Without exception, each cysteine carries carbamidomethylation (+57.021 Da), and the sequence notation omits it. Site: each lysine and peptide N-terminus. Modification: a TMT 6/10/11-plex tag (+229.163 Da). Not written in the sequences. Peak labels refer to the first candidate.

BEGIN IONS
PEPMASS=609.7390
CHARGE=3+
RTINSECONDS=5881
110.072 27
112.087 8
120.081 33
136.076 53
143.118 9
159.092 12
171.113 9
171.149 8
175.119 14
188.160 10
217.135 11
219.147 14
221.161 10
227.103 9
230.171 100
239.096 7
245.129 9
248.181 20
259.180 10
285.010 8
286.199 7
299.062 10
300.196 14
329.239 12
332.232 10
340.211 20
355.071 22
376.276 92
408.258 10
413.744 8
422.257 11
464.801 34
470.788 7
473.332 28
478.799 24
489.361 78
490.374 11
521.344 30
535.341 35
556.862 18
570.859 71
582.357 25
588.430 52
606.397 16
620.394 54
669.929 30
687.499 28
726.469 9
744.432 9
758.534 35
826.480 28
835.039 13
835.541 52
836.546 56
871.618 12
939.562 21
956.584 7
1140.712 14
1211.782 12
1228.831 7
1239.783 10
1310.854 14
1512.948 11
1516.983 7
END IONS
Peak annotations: 112.087 immonium R-NH3; 120.081 immonium F; 143.118 AV-CO internal; 171.113 AV internal; 217.135 PF-CO internal; 230.171 cleaved tag; 245.129 PF internal; 300.196 b3++; 329.239 b1+; 340.211 b4-NH3++; 376.276 y1+; 413.744 b5-NH3++; 422.257 b5++; 478.799 b6++; 489.361 y2+; 535.341 b7++; 570.859 b8++; 582.357 b3-NH3+; 588.430 y3+; 620.394 b9++; 669.929 b10++; 687.499 y4+; 726.469 b11++; 758.534 y5+; 826.480 b5-NH3+; 871.618 y6+; 939.562 b6-NH3+; 956.584 b6+; 1140.712 b8+; 1211.782 a9+; 1228.831 y9+; 1239.783 b9+
Sequence: VNRPFLIAVVLK
Chance of being right: 0.99
Calculated mass: 1826.1912 Da; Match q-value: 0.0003; Neutral mass: 1826.195 Da; Order not fixed by the main ion series: N2-R3, P4-F5

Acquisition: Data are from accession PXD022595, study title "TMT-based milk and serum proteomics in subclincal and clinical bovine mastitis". This sample is of Bos taurus origin. Experimental condition: material: serum. Proteolysis: trypsin. The instrument used was Q Exactive.